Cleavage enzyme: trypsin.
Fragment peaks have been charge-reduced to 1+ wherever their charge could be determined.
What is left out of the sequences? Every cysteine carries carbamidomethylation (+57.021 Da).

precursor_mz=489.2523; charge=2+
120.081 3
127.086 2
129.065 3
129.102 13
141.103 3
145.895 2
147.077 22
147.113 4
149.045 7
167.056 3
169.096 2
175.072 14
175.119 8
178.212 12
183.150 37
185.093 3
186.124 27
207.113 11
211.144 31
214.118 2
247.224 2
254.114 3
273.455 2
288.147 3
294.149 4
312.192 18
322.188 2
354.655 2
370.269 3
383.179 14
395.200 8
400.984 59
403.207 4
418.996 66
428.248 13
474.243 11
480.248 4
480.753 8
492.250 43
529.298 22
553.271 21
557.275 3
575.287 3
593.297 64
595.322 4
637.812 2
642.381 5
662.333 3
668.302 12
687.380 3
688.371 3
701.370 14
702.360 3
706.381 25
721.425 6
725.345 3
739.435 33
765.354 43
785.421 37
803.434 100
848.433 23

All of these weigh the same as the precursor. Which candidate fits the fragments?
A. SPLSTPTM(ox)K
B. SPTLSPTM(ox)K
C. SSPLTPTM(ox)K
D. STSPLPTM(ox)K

Answer: C, SSPLTPTM(ox)K. The b and y ion matches total 6 for A, 5 for B, 8 for C and 4 for D.

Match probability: 99%
Fragment assignments:
| m/z | ion |
|---|---|
| 129.102 | y1-18 |
| 147.077 | a2 |
| 147.113 | y1 |
| 175.072 | b2 |
| 254.114 | b3-18 |
| 288.147 | y5-18^2 |
| 294.149 | y2 |
| 312.192 | int(PLT) |
| 395.200 | y3 |
| 428.248 | y4-64 |
| 474.243 | y4-18 |
| 480.248 | prec-18^2 |
| 492.250 | y4 |
| 529.298 | y5-64 |
| 575.287 | y5-18 |
| 593.297 | y5 |
| 642.381 | y6-64 |
| 688.371 | y6-18 |
| 706.381 | y6 |
| 739.435 | y7-64 |
| 785.421 | y7-18 |
| 803.434 | y7 |